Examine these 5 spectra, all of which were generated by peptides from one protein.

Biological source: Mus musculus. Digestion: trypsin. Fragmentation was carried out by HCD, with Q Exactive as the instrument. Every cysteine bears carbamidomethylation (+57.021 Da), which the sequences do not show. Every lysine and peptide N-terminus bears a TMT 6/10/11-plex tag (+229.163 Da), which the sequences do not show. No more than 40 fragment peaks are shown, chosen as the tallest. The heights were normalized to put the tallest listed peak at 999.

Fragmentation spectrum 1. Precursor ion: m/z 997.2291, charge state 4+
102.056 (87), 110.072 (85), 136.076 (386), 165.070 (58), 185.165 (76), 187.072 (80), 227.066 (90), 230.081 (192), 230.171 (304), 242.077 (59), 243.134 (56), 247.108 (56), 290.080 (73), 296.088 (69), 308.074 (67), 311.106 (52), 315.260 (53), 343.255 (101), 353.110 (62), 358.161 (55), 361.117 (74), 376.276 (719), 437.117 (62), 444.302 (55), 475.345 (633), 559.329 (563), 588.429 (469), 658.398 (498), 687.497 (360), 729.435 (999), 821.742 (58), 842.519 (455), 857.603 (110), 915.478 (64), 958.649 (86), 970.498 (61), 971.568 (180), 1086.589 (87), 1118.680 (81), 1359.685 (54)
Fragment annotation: 376.28 (y1 +K), 475.35 (y2 +V), 588.43 (y3 +I), 687.50 (y4 +V), 857.60 (y6 +GI), 958.65 (y7 +T), 1118.68 (y8 +C), 343.26 (b1 +L), 444.30 (b2 +T), 559.33 (b3 +D), 658.40 (b4 +V), 729.44 (b5 +A), 842.52 (b6 +I), 971.57 (b7 +E), 1086.59 (b8 +D), 1359.69 (b11 +SGE), 970.50 (y16-17^2+), 315.26 (a1), 187.07 (internal-GE), 243.13 (internal-IE), 290.08 (internal-CE), 308.07 (internal-M(ox)C), 311.11 (internal-YM(ox)), 358.16 (internal-IED), 361.12 (internal-CEA), 437.12 (internal-M(ox)CE), 102.06 (immonium E), 110.07 (immonium H), 136.08 (immonium Y), 230.17 (whole tag)
Likeliest peptide: LTDVAIEDSGEYM(ox)CEAQNEAGSDHCTGIVIVK (99%)

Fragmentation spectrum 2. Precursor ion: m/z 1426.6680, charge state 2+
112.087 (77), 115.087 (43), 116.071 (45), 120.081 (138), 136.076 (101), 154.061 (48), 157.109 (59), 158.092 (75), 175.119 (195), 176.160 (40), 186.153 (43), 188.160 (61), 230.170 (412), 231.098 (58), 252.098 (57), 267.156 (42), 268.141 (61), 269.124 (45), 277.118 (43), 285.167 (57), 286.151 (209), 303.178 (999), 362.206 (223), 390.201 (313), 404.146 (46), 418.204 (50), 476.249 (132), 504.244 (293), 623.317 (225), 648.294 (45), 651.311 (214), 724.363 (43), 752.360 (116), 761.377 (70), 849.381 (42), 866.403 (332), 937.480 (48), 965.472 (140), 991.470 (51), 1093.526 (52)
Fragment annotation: 175.12 (y1 +R), 303.18 (y2 +Q), 418.20 (y3 +D), 648.29 (y5 +TE), 761.38 (y6 +L), 991.47 (y8 +TE), 390.20 (b1 +C), 504.24 (b2 +N), 651.31 (b3 +F), 752.36 (b4 +T), 866.40 (b5 +N), 965.47 (b6 +V), 1093.53 (b7 +Q), 157.11 (y1-18), 158.09 (y1-17), 285.17 (y2-18), 286.15 (y2-17), 849.38 (b5-17), 362.21 (a1), 476.25 (a2), 623.32 (a3), 724.36 (a4), 937.48 (a6), 231.10 (internal-ET), 277.12 (internal-FE), 112.09 (immonium R-17), 120.08 (immonium F), 136.08 (immonium Y), 230.17 (whole tag)
Likeliest peptide: CNFTNVQETYFEVTELTEDQR (99%)

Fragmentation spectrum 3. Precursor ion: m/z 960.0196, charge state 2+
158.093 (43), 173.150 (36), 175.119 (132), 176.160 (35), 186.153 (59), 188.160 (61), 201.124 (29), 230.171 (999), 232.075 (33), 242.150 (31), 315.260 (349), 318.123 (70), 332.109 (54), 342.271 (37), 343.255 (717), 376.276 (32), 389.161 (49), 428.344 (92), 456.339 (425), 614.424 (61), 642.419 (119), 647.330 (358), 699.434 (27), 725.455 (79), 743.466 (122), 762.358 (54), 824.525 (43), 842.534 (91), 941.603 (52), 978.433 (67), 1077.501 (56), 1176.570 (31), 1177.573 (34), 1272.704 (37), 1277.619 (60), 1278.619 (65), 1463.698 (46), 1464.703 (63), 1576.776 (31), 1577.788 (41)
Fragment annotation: 175.12 (y1 +R), 647.33 (y5), 762.36 (y6 +D), 978.43 (y8 +SE), 1077.50 (y9 +V), 1176.57 (y10 +V), 1277.62 (y11 +T), 1463.70 (y12 +W), 1576.78 (y13 +L), 343.26 (b1 +L), 456.34 (b2 +L), 642.42 (b3 +W), 743.47 (b4 +T), 842.53 (b5 +V), 941.60 (b6 +V), 1272.70 (b9 +SED), 158.09 (y1-17), 318.12 (y2-17), 389.16 (y3-17), 725.46 (b4-18), 824.53 (b5-18), 315.26 (a1), 428.34 (a2), 614.42 (a3), 201.12 (internal-TV), 232.08 (internal-AC), 242.15 (internal-IQ), 332.11 (internal-SED), 230.17 (whole tag), 1177.57 (y10 iso1), 1278.62 (y11 iso1), 1464.70 (y12 iso1), 1577.79 (y13 iso1)
Likeliest peptide: LLWTVVSEDIQACR (99%)

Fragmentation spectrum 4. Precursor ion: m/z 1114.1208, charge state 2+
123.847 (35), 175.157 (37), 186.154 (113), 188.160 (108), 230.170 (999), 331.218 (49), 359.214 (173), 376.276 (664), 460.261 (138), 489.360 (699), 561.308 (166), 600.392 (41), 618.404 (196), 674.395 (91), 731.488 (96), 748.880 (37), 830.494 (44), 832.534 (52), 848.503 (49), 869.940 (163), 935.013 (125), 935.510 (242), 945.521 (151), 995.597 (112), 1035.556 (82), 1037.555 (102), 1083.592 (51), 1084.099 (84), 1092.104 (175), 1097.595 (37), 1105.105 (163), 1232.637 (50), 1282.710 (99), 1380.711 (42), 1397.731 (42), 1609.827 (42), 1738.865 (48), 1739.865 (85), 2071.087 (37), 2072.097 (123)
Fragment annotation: 376.28 (y1 +K), 489.36 (y2 +L), 618.40 (y3 +E), 731.49 (y4 +L), 832.53 (y5 +T), 995.60 (y6 +Y), 1282.71 (y9 +TGE), 1397.73 (y10 +D), 935.01 (y14^2+), 359.21 (b1 +E), 460.26 (b2 +T), 561.31 (b3 +T), 674.40 (b4 +I), 830.49 (b5 +R), 945.52 (b6 +D), 1232.64 (b9 +TGE), 748.88 (b11^2+ +YT), 1609.83 (b12 +L), 1738.87 (b13 +E), 869.94 (b13^2+), 600.39 (y3-18), 1380.71 (y10-17), 331.22 (a1), 1105.11 (parent-18^2+), 230.17 (whole tag), 935.51 (y14^2+ iso1), 1739.87 (b13 iso1)
Likeliest peptide: ETTIRDTGEYTLELK (99%)

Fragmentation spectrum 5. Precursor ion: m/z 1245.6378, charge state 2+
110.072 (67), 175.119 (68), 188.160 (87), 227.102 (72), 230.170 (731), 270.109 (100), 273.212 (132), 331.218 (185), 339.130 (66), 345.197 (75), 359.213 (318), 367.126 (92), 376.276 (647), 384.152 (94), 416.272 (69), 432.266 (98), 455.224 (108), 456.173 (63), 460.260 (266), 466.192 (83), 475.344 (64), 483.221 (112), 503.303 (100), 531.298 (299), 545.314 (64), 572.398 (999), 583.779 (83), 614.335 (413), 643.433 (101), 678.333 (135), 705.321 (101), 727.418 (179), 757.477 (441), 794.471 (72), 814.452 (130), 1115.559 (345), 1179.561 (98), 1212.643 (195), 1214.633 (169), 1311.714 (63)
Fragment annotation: 376.28 (y1 +K), 475.34 (y2 +V), 572.40 (y3 +P), 643.43 (y4 +A), 757.48 (y6 +GG), 1212.64 (y10), 1311.71 (y11 +V), 359.21 (b1 +E), 460.26 (b2 +T), 531.30 (b3 +A), 678.33 (b4 +M(ox)), 1179.56 (b8), 614.34 (b4-64), 727.42 (b5-64), 814.45 (b6-64), 1115.56 (b8-64), 1214.63 (b9-64), 331.22 (a1), 432.27 (a2), 503.30 (a3), 227.10 (internal-PE), 456.17 (internal-PEND), 230.17 (whole tag)
Likeliest peptide: ETAM(ox)LSWDVPENDGGAPVK (99%)

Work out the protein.
Titin (Ttn, A2ASS6).